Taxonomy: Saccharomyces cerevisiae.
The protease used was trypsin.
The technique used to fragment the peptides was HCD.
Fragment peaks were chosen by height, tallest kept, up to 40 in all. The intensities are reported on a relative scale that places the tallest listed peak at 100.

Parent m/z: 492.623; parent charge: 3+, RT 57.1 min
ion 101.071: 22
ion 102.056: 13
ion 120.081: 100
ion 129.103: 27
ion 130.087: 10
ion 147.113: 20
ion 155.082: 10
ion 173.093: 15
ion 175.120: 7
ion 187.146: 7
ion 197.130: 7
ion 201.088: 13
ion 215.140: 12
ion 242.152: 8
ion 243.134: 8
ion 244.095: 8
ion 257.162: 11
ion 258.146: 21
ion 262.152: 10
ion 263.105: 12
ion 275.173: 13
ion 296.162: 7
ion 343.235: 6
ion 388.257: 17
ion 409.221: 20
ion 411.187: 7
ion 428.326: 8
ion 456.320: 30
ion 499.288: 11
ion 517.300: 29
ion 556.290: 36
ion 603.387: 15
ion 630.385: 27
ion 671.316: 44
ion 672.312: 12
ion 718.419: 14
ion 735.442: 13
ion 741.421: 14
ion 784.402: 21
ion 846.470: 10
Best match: KLTLFDQLELQK - 99%
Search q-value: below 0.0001 | Protein match: MICOS complex subunit MIC19 (MIC19, P43594) | Precursor neutral mass: 1474.847 Da
Annotated peaks: 101.071 imm Q, 102.056 imm E, 120.081 imm F, 129.103 y1-H2O, 130.087 y1-NH3, 147.113 y1, 187.146 LT-CO internal, 197.130 LT-H2O internal, 215.140 LT internal, 242.152 QL internal, 243.134 LE internal, 244.095 DQ internal, 257.162 y2-H2O, 258.146 y2-NH3, 263.105 FD internal, 275.173 y2, 343.235 b3, 388.257 y3, 428.326 a4, 456.320 b4, 499.288 y4-H2O, 517.300 y4, 603.387 b5, 630.385 y5, 718.419 b6, 741.421 y6-NH3, 846.470 b7